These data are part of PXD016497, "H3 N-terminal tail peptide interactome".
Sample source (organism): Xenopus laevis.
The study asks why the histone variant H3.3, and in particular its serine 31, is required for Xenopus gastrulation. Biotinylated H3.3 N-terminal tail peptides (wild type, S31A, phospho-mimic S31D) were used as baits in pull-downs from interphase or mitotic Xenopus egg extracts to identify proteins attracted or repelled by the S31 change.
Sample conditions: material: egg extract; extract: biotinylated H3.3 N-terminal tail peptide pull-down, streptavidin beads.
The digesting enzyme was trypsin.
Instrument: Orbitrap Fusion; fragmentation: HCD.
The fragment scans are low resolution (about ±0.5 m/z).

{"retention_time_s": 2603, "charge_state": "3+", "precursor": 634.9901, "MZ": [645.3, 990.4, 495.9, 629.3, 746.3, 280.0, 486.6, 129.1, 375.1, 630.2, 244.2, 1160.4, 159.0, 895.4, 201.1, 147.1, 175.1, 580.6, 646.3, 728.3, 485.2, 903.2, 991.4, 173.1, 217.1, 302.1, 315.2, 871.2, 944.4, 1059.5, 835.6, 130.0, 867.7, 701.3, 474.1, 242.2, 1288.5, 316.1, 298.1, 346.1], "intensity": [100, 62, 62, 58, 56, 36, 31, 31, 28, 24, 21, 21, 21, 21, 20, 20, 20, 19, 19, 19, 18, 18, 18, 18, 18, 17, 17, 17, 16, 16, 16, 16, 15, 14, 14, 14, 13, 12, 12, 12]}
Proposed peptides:
  LSDWIQTDSEVPQTRK - very strong
Modifications: none
Chemical formula: C82H131N23O29
Error: +0.1 ppm
Intensity explained: 48%
Cleavages seen: 10 of 15
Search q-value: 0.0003
Order not fixed by the main ion series: D3-W4, S9-E10, P12-R15
Fragment ions: 147.1 is y(1), 629.3 is y(5), 315.2 is y(5)++, 728.3 is y(6), 944.4 is y(8), 1059.5 is y(9), 1160.4 is y(10), 580.6 is y(10)++, 1288.5 is y(11), 645.3 is y(11)++, 701.3 is y(12)++, 895.4 is y(15)++, 201.1 is b(2), 129.1 is y(1)-H2O, 298.1 is b(3)-H2O, 173.1 is a(2), 474.1 is a(4), 159.0 is imm W, 630.2 is y(5) M+1